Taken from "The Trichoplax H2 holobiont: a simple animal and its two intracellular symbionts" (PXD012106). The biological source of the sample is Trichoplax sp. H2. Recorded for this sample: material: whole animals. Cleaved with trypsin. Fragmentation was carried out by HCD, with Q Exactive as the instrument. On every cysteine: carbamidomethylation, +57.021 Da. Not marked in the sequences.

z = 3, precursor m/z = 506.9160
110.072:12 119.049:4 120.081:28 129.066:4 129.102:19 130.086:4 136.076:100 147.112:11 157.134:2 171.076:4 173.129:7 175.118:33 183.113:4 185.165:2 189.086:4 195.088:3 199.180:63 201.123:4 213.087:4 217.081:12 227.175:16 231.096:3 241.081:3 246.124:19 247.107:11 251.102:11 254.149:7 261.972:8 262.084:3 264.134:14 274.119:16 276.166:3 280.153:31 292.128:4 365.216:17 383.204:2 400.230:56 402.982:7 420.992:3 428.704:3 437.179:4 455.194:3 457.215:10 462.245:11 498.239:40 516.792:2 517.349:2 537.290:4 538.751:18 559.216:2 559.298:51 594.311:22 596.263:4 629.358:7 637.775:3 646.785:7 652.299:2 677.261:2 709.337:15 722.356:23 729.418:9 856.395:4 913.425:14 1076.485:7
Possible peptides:
1) ILTDYGFDGHPQR: 99%
Mods: none
Calculated mass: 1517.7263 Da
Precursor mass error: -0.1 ppm
Matched intensity: 53%
Bond coverage: 10 of 12
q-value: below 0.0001
Protein: NADH dehydrogenase [ubiquinone] iron-sulfur protein 3, mitochondrial (TRIADDRAFT_52564, B3RJ43)
Location: 190-202
Observed mass: 1517.726 Da
Residues whose order the peaks leave open: P11-Q12
Peaks accounted for: Imm-Y 136.076, a2+ 199.180, y3+ 400.230, y1+ 175.118, Imm-F 120.081, y5+ 594.311, y9++ 538.751, b2+ 227.175, y6+ 709.337, y8+ 913.425, Imm-H 110.072, TD internal 217.081, y8++ 457.215, y9+ 1076.485, y11++ 646.785, y4+ 537.290, y7+ 856.395, y10++ 596.263, TD-CO internal 189.086, GH internal 195.088, y7++ 428.704, y11-H2O++ 637.775, y3-NH3+ 383.204
Probably co-isolated: QYYPWTR (2+), giving y2+ 276.166, b2+ 292.128, b3+ 455.194, y3+ 462.245, y4+ 559.298, y5+ 722.356